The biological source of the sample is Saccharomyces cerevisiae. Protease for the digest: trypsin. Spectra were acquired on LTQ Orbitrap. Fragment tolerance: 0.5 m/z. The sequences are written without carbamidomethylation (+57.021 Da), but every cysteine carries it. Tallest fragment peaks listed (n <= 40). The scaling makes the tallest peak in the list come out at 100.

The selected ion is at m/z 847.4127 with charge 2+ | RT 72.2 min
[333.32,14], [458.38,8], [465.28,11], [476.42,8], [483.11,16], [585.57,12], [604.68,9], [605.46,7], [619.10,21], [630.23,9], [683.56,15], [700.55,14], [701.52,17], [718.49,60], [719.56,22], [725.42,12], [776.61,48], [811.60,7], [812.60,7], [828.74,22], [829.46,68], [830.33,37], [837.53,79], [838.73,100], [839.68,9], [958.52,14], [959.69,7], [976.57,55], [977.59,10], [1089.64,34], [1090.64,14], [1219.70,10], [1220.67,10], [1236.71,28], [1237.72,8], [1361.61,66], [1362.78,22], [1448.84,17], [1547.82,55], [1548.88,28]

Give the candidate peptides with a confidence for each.
AAWEFLEENRDSVK
Est. probability: 0.99

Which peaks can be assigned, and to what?
y3+ (333.32), b4+ (458.38), y10++ (619.10), y11++ (683.56), y6-H2O+ or b6-H2O+ (700.55), y6-NH3+ or b6-NH3+ (701.52), y6+ or b6+ (718.49), y12++ (776.61), b7-H2O+ (829.46), b7-H2O+ iso1 (830.33), precursor-H2O++ (838.73), b8-H2O+ or y8-H2O+ (958.52), y8+ (976.57), y8+ iso1 (977.59), y9+ (1089.64), y10-NH3+ (1219.70), y10-NH3+ iso1 (1220.67), y10+ (1236.71), y10+ iso1 (1237.72), b11+ (1361.61), b11+ iso1 (1362.78), b12+ (1448.84), b13+ (1547.82), b13+ iso1 (1548.88)

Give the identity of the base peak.
What appears at m/z 838.73 is precursor-H2O++, namely the whole peptide after loss of water.